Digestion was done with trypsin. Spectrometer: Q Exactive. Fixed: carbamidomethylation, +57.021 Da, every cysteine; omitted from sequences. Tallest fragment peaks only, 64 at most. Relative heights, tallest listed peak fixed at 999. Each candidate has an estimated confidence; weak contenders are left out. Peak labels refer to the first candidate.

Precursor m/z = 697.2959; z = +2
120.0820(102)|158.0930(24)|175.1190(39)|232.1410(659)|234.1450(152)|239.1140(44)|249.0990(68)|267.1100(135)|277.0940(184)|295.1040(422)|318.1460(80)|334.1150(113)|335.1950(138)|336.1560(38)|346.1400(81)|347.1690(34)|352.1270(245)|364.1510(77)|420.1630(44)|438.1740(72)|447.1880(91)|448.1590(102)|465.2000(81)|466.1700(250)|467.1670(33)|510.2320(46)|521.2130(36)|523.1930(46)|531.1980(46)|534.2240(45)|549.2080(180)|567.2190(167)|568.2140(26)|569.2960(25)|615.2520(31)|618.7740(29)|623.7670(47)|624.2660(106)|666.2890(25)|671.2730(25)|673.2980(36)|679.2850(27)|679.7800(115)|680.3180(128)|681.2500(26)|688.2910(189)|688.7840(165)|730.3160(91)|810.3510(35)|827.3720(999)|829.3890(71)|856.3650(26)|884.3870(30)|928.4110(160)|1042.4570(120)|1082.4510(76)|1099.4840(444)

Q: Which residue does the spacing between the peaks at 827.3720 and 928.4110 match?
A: They sit 101.0390 apart, and that matches threonine (T) (residue mass 101.0477).

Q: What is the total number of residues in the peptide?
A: 12 residues in total.

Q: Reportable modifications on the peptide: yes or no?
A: Yes. Modification(s): formylation on the N-terminus.

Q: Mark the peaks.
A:
175.1190  y1
232.1410  y2
347.1690  y3
510.2320  y4
673.2980  y5
730.3160  y6
827.3720  y7
928.4110  y8
1042.4570  y9
1099.4840  y10
618.7740  y11++
295.1040  b2
352.1270  b3
466.1700  b4
567.2190  b5
158.0930  y1-NH3
810.3510  y7-NH3
1082.4510  y10-NH3
277.0940  b2-H2O
334.1150  b3-H2O
448.1590  b4-H2O
549.2080  b5-H2O
267.1100  a2
438.1740  a4
688.2910  prec-H2O++
688.7840  prec-NH3++
318.1460  PGY internal

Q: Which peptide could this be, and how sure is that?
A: [Formyl]-EHGNTPGYYDGR (fairly confident, 90%)

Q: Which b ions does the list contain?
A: b2, b3, b4 and b5.

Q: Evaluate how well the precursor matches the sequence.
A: Error +5.6 ppm vs. calculated m/z 697.2920.